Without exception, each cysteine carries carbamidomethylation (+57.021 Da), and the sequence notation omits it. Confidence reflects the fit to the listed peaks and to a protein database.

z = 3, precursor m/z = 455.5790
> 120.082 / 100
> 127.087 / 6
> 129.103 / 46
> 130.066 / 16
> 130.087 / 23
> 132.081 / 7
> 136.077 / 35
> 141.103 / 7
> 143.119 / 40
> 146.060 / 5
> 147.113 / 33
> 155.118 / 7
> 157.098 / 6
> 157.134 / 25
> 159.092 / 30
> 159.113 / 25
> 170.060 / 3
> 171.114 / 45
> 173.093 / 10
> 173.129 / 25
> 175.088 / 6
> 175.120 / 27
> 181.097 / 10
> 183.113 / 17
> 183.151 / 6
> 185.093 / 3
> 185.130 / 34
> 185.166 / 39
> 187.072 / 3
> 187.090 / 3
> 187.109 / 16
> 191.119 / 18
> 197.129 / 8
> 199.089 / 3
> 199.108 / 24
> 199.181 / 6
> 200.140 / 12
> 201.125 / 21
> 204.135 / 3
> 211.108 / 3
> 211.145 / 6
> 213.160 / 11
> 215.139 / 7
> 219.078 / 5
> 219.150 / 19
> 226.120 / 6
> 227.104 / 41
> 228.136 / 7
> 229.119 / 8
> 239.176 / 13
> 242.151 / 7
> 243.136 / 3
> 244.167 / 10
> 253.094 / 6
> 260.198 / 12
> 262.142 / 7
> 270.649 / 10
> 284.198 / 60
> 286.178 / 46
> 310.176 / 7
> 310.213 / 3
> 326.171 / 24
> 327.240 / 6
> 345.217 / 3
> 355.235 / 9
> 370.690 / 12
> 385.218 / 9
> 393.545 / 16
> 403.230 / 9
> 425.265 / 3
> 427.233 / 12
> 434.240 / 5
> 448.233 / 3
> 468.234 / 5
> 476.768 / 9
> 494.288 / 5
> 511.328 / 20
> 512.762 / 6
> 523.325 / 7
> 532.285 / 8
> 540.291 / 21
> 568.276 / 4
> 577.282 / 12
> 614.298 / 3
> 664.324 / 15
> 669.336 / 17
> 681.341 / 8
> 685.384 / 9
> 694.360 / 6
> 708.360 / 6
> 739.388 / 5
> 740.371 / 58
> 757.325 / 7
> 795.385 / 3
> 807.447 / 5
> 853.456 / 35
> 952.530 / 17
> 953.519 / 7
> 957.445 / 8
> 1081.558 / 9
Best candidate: VSPEVIAEHT[+27.9949]VR, 85%
Chemical formula: C59H97N17O20
Monoisotopic mass: 1363.7096 Da
Intensity explained: 21%
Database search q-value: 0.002
Observed mass: 1363.715 Da
Stretches of unproven order: V1-S2, T10-V11
Fragment matches:
a2: 159.11
y1: 175.12
b2: 187.11
y4 2+: 270.65
y6 2+: 370.69
y3-H2O: 385.22
y10 3+: 393.55
y3: 403.23
y7 2+: 427.23
y8 2+: 476.77
y9-H2O 2+: 532.29
y4: 540.29
y5: 669.34
y6: 740.37
y7: 853.46
y8: 952.53
y9: 1081.56

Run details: The sample was prepared from Arabidopsis thaliana. Sample conditions: strain: Col-0; genotype: wild type; material: seedlings (cotyledons); treatment: none (no lincomycin); time: 6 days after sowing; extract: soluble protein fraction. Enzymatic digestion was performed using trypsin. Instrument used: Q Exactive.